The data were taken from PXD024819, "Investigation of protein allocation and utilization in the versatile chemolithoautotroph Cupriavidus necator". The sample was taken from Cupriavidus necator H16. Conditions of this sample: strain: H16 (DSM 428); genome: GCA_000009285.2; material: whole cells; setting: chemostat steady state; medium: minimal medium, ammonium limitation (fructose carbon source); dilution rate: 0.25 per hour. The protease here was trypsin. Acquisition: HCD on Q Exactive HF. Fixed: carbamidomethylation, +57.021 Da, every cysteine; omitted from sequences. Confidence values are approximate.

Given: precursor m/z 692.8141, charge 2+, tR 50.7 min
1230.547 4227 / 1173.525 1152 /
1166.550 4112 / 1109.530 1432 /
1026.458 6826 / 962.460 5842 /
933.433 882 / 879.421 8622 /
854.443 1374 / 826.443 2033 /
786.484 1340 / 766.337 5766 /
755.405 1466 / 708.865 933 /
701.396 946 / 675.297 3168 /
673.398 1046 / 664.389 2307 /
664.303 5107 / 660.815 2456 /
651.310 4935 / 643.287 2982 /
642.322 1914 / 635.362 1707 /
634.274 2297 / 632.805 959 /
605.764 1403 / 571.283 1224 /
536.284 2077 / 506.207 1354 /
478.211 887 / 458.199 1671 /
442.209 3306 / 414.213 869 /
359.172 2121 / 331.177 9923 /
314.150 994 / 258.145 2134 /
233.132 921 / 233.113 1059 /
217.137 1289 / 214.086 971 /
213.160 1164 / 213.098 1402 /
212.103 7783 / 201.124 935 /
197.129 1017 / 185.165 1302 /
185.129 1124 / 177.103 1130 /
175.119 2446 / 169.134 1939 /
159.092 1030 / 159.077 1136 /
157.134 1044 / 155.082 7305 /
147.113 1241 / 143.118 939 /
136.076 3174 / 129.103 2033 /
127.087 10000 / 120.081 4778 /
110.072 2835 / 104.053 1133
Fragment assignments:
  233.113 y2 +DV
  536.284 y4 +RF
  651.310 y5 +D
  766.337 y6 +D
  879.421 y7 +L
  1026.458 y8 +M(ox)
  1173.525 y9 +F
  1230.547 y10 +G
  664.303 y11 2+ +P
  155.082 b2 +GP
  212.103 b3 +G
  359.172 b4 +F
  506.207 b5 +M(ox)
  634.274 b11 2+
  962.460 y8-CH4SO
  1109.530 y9-CH4SO
  1166.550 y10-CH4SO
  442.209 b5-CH4SO
  127.087 a2
  331.177 a4
  478.211 a5
  660.815 parent-CH4SO 2+
  104.053 imm(M)
  120.081 imm(F)
Possible peptides:
  GPGFM(ox)LDDRFDV 99%
Modifications: oxidation on M5; Elemental formula: C61H89N15O20S; Precursor mass error: +0.5 ppm; Matched intensity: 63%; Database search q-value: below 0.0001; Organism: Cupriavidus necator; Observed mass: 1383.614 Da